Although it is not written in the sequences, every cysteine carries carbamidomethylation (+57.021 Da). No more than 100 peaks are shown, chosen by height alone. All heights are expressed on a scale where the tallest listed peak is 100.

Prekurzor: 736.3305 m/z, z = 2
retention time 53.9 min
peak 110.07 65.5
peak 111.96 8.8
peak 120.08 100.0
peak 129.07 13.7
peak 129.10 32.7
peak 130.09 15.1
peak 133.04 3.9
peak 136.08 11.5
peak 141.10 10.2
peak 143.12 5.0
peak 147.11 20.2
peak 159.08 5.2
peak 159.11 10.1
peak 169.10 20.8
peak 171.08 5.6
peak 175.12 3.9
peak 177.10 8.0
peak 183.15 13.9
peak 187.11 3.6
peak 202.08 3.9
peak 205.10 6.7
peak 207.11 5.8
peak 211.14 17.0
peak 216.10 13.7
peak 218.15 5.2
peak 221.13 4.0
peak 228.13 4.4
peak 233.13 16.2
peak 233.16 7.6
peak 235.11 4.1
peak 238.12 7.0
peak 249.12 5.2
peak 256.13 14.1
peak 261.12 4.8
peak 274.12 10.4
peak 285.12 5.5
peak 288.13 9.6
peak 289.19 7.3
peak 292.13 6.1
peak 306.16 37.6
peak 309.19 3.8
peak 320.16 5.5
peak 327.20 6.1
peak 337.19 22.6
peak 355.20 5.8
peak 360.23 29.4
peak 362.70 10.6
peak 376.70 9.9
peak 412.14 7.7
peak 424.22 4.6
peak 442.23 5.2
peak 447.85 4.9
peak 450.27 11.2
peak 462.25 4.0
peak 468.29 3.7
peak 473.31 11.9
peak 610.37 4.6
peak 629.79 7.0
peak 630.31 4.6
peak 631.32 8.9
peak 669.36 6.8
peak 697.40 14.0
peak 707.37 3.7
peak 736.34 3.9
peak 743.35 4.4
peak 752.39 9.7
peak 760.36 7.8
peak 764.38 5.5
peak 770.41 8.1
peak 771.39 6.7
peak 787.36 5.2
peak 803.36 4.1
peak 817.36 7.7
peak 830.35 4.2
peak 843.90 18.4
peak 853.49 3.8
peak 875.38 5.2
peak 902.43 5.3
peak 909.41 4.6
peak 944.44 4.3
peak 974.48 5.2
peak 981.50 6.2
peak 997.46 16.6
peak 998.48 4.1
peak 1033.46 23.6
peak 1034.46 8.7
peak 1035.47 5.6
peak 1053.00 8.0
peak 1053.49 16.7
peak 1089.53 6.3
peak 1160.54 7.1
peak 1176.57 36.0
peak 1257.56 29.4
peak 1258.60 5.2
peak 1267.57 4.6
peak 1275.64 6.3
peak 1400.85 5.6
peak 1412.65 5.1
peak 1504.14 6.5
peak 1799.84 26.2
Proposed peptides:
* GFSFSADEPLDMR (99%)
Modified residues: none
Theoretical neutral mass: 1470.6449 Da
Error: +1.0 ppm
Backbone bonds with an ion: 8 of 12
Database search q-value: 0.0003
From protein: Ribosomal RNA small subunit methyltransferase H (mraW, S6A1E2)
Residues: 114-126
Measured neutral mass: 1470.646 Da
Peak labels: y1 = 175.12, y2 = 306.16, y5 = 631.32, y6 = 760.36, y7 = 875.38, y9 = 1033.46, y11 = 1267.57, b2 = 205.10, b3 = 292.13, y6-NH3 = 743.35, b3-H2O = 274.12, a2 = 177.10, p++ = 736.34, immonium F = 120.08, y9 13C = 1034.46, y9 13C2 = 1035.47
Likely interfering peptide: IPASVSNTAGTFICNHVCYGVSHIAAAK, 4+, precursor 737.12. Ions: y1 = 147.11, b2 = 211.14, y2 = 218.15, y3 = 289.19, y4 = 360.23, y5 = 473.31, y6 = 610.37, b7 = 669.36, y7 = 697.40, b8 = 770.41, y9 = 853.49

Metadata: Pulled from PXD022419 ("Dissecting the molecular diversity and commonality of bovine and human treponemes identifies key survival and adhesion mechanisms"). Conditions of this sample: organism: Treponema pedis; material: cell pellet. Protease: trypsin. Acquired on Q Exactive.